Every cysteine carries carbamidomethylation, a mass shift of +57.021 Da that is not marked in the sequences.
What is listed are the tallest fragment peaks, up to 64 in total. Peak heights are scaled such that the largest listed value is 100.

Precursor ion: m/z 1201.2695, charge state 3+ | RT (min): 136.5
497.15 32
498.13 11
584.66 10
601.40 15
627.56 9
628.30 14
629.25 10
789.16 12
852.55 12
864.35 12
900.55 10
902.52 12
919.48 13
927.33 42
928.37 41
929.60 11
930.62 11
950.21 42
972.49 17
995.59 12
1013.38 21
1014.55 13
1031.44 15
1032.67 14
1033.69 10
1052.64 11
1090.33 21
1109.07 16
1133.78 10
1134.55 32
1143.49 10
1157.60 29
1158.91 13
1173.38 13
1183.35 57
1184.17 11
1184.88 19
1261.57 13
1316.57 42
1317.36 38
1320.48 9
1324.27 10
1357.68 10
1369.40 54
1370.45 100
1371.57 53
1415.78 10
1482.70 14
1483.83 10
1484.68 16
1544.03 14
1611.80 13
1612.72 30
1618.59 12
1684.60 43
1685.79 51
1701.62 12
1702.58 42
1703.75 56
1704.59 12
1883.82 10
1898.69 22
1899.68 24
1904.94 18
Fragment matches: b19++ (900.55) | y8 (927.33) | b20++ or y16++ (950.21) | y9 (1090.33) | b23-H2O++ (1134.55) | b23++ (1143.49) | b14 (1261.57) | y11 (1316.57) | b18 (1702.58) | y14 (1703.75) | y14 isotope (1704.59) | b20 (1898.69)
Suggested sequence: GGVNVAAGTGISNYINTIPVEEQ(deam)PEYPGNLELER
Confidence in the match: very weak, 25%
Next best: GGVNVAAGTGISNYIN(deam)TIPVEEQPEYPGNLELER (very weak, 15%); GGVNVAAGTGISNYINTIPVEEQPEYPGNLELER as its M+1 isotope (very weak, 10%)

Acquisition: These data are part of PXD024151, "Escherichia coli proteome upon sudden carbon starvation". organism=Escherichia coli. The sample: material: cells. Digestion protease: trypsin. Acquired on LTQ Orbitrap Elite with CID. Fragment tolerance: 0.5 m/z.